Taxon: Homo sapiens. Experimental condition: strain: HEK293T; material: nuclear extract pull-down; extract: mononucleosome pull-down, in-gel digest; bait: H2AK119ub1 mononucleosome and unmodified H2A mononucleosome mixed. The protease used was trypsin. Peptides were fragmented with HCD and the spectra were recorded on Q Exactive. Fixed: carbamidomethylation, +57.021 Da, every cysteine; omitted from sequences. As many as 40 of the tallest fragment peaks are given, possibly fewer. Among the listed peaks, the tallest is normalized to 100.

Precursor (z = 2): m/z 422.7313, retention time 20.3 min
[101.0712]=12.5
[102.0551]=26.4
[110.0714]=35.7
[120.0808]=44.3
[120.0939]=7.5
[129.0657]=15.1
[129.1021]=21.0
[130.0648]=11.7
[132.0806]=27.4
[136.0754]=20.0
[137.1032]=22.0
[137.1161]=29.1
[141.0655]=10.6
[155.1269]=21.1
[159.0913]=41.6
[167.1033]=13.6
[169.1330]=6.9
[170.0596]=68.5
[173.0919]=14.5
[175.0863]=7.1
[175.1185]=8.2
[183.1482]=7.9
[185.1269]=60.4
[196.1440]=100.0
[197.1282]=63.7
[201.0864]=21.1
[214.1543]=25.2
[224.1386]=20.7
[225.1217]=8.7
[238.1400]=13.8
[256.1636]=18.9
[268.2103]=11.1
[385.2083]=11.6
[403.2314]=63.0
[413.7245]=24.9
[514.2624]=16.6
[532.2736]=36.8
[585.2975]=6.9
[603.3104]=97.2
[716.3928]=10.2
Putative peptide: QLAEFAR[Label:13C(6)15N(4)]
Reliability: 99%
Alternatives: nothing close
Calculated monoisotopic mass: 843.4478 Da | Mass error: +0.3 ppm | Share of listed intensity explained: 47% | Precursor neutral mass: 843.448 Da
Assigned peaks:
185.1269: y1
256.1636: y2
403.2314: y3
532.2736: y4
603.3104: y5
716.3928: y6
514.2624: y4-H2O
585.2975: y5-H2O
224.1386: b2-H2O
225.1217: b2-NH3
101.0712: a1
214.1543: a2
413.7245: precursor-H2O++
173.0919: int AE-CO
201.0864: int AE
102.0551: Imm-E
120.0808: Imm-F